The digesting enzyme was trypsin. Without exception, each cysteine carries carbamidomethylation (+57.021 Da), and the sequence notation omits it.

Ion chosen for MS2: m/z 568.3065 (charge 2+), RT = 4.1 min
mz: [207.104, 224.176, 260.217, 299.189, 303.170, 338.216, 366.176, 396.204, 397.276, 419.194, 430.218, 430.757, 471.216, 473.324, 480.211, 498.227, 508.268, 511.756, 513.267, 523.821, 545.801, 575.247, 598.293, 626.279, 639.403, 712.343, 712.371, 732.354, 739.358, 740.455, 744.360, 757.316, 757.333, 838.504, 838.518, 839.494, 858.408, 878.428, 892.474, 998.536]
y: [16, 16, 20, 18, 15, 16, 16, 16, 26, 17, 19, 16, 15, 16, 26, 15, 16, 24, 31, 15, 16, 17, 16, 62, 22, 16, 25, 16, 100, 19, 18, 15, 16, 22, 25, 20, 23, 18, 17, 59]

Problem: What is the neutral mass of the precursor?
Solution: 1134.598 Da, from (m/z − 1.00728) × 2.

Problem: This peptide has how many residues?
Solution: Residue count: 9.

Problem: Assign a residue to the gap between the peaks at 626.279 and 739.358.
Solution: Gap 113.079: leucine or isoleucine (L/I), residue mass 113.084.

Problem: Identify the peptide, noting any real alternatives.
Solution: HCVTQIHLK
Match probability: 95%

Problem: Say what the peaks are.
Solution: 480.211: b4-H2O; 626.279: b5; 739.358: b6; 838.518: y7; 858.408: b7-H2O; 998.536: y8

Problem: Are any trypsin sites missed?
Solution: None were missed.